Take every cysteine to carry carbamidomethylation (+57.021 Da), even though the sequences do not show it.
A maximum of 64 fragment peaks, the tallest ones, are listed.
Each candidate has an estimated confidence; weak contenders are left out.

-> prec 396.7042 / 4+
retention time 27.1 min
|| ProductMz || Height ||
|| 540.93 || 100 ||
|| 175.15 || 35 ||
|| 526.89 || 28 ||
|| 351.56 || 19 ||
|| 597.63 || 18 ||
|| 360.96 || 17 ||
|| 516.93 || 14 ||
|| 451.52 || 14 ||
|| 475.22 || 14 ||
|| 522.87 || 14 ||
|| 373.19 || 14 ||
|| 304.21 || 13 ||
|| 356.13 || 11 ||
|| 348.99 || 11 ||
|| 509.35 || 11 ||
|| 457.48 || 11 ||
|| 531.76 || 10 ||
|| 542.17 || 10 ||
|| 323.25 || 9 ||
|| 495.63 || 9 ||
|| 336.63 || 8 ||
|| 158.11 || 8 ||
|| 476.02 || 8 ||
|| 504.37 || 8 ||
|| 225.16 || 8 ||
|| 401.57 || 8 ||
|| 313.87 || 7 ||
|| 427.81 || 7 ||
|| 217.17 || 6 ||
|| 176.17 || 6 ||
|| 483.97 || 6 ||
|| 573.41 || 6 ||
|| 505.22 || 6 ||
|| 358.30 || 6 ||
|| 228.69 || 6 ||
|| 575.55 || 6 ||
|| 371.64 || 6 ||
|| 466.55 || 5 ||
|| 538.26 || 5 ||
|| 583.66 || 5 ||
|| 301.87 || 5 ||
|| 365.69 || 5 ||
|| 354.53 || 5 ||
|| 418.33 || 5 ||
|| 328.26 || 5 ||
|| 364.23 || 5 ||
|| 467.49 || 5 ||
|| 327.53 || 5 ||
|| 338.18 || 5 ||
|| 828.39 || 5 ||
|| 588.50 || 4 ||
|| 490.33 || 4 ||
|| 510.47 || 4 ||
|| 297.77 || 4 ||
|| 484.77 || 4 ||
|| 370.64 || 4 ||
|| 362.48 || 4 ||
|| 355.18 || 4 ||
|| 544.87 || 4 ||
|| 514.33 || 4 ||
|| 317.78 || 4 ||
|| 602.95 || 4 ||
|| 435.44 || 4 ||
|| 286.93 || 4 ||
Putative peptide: (+27.99)-SHKWDRELISER
Estimated confidence: 0.75
Neutral mass: 1582.788 Da
Peak labels: 158.11 y1-NH3, 175.15 y1, 225.16 a2, 304.21 y2, 323.25 b7+++, 360.96 b8+++, 364.23 b3-NH3, 373.19 y3-H2O, 475.22 b7-H2O++, 504.37 y4, 509.35 y8++, 531.76 b8-H2O++, 540.93 b8++, 597.63 b9++

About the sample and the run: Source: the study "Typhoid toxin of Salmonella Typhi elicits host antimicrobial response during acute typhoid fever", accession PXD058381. The sample under study is from Homo sapiens. Sample conditions: material: blood plasma, immunodepleted of 14 abundant proteins. Digested with trypsin. Which instrument and fragmentation? LTQ Orbitrap Elite and CID. Fragment masses are of low resolution, good to about 0.5 m/z.